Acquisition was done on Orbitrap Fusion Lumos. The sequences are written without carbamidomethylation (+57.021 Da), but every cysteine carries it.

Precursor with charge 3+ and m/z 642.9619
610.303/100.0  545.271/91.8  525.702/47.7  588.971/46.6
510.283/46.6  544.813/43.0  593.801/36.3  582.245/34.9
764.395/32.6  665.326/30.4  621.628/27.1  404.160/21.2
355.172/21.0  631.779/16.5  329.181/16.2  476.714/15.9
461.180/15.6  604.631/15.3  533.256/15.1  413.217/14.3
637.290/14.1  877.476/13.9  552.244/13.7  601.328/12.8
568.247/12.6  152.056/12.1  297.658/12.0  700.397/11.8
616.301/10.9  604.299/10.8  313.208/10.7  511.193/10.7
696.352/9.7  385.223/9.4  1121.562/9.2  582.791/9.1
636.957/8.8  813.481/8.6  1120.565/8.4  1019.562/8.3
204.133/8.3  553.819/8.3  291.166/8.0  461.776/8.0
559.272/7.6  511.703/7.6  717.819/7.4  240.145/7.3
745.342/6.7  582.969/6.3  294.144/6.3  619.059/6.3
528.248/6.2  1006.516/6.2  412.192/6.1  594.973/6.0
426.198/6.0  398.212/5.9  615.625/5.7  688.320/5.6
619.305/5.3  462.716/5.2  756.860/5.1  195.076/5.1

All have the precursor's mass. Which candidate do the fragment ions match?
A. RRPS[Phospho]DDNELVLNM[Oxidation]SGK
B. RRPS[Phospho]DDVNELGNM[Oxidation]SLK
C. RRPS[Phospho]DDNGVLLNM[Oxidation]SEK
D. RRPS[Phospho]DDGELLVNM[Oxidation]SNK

A

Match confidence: 99%
Peak annotations:
204.133  y(2)
240.145  b(4)-H3PO4^2+
291.166  y(3)
297.658  b(5)-H3PO4^2+
313.208  b(2)
355.172  b(6)-H3PO4^2+
404.160  b(6)^2+
412.192  b(7)-H3PO4^2+
461.180  b(7)^2+
476.714  b(8)-H3PO4^2+
525.702  b(8)^2+
533.256  b(9)-H3PO4^2+
552.244  y(5)
582.245  b(9)^2+
582.791  b(10)-H3PO4^2+
601.328  y(6)-CH4SO
610.303  precursor-H3PO4^3+
621.628  precursor-CH4SO^3+
631.779  b(10)^2+
636.957  precursor-H2O^3+
637.290  precursor-NH3^3+
665.326  y(6)
688.320  b(11)^2+
696.352  b(12)-H3PO4^2+
700.397  y(7)-CH4SO
745.342  b(12)^2+
764.395  y(7)
813.481  y(8)-CH4SO
877.476  y(8)
1006.516  y(9)
1120.565  y(10)
1121.562  y(10) isotope